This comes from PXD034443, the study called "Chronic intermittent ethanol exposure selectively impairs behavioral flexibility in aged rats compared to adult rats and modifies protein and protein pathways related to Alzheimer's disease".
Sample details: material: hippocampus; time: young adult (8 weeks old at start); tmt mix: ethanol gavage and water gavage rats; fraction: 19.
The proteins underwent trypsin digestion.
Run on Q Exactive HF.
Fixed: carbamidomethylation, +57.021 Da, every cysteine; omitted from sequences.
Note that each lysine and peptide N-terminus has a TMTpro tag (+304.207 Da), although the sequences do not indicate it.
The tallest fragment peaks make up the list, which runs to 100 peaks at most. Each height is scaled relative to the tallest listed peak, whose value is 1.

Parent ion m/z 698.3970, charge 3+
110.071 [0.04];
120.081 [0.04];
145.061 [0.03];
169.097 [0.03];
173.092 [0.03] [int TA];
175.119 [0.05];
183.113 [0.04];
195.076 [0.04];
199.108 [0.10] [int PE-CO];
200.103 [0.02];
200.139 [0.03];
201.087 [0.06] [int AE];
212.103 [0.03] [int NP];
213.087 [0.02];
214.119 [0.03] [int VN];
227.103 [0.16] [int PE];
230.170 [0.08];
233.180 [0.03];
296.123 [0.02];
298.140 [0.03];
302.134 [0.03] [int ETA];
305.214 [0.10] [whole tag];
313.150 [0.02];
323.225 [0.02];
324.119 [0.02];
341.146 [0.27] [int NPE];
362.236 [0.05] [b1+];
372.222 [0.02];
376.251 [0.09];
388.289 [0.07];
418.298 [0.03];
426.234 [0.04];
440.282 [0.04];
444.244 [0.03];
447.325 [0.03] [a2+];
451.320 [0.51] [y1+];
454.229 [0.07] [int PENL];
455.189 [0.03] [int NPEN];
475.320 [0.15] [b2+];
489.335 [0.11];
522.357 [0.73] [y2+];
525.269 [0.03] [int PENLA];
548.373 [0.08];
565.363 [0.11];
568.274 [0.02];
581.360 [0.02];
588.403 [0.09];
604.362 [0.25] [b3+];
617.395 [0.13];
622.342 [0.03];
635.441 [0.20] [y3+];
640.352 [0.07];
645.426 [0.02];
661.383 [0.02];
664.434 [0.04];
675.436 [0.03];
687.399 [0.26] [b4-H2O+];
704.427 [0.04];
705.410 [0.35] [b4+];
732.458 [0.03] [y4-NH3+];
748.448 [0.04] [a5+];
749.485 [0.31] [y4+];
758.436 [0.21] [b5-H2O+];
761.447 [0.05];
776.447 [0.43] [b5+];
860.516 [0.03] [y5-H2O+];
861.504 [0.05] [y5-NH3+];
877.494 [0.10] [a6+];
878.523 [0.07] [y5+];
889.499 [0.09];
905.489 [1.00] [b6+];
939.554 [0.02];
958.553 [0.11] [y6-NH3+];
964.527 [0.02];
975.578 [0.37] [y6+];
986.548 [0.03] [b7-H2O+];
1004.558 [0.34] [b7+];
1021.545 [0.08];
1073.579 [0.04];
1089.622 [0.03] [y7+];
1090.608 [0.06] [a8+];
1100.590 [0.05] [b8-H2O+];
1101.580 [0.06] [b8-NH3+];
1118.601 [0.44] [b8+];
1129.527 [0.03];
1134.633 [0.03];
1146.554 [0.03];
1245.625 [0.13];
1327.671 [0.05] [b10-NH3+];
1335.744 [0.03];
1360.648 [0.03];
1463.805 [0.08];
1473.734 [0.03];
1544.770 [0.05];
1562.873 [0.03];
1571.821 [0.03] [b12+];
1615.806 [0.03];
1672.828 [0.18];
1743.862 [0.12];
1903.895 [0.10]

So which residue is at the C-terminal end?
The residue is lysine (K).

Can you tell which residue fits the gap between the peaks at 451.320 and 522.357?
The difference is 71.037, which corresponds to alanine (A), residue mass 71.037.

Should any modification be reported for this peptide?
No.

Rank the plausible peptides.
#1 GLETAEVNPENLAK, probability 99%
Probable second peptide in the scan: ALQSGQCAGAALDVFTEEPPRDR (4+, m/z 698.85): 175.12 [y1+], 489.34 [b2+], 617.40 [b3+], 640.35 [y5+], 704.43 [b4+], 761.45 [b5+], 1146.55 [y9+], 1245.63 [y10+], 1360.65 [y11+], 1473.73 [y12+], 1544.77 [y13+], 1615.81 [y14+], 1672.83 [y15+], 1743.86 [y16+], 1903.90 [y17+]